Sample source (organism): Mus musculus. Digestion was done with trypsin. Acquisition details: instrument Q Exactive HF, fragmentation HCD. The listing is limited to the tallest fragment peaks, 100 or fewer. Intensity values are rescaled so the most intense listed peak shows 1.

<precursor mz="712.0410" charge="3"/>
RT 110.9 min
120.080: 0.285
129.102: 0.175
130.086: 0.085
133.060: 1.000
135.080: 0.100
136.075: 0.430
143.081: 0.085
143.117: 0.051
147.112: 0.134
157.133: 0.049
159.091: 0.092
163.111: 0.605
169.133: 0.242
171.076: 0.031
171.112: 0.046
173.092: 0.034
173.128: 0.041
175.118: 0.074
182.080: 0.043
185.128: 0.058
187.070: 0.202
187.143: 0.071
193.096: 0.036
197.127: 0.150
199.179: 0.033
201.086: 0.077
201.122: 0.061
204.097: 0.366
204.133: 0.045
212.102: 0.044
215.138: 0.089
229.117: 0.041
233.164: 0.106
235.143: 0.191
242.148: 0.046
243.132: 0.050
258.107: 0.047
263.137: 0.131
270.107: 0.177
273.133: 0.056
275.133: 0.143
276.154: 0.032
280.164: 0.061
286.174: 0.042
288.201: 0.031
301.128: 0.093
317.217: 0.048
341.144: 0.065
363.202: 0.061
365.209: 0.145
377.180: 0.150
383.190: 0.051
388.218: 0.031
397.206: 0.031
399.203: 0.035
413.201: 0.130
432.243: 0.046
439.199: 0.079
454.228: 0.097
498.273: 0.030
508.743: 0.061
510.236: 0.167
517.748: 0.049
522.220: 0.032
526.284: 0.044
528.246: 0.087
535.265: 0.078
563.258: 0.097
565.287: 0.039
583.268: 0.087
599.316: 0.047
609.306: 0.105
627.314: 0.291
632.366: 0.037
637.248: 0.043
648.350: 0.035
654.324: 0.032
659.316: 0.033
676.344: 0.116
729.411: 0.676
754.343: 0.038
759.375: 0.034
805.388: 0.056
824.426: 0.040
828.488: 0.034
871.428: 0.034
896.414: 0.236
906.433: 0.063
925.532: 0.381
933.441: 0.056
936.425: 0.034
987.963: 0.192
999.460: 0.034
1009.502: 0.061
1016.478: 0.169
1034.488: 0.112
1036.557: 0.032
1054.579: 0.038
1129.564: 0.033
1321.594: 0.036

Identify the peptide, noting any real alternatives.
* EPVMAVPGDLAEPVPSLDLGK (prob. 98%)

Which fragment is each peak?
| m/z | ion |
|---|---|
| 129.102 | y1-H2O |
| 130.086 | y1-NH3 |
| 147.112 | y1 |
| 204.133 | y2 |
| 270.107 | int PGD |
| 317.217 | y3 |
| 365.209 | y7 2+ |
| 383.190 | int PGDL |
| 397.206 | int AEPV |
| 399.203 | int PVMA |
| 413.201 | int PSLD |
| 432.243 | y4 |
| 439.199 | b4-H2O |
| 454.228 | int PGDLA |
| 498.273 | int PVMAV |
| 510.236 | b5-H2O |
| 526.284 | int PSLDL |
| 528.246 | b5 |
| 583.268 | int PGDLAE |
| 599.316 | a6 |
| 609.306 | b6-H2O |
| 627.314 | b6 |
| 729.411 | y7 |
| 896.414 | b9 |
| 925.532 | y9 |
| 1009.502 | b10 |
| 1036.557 | y10-H2O |
| 1054.579 | y10 |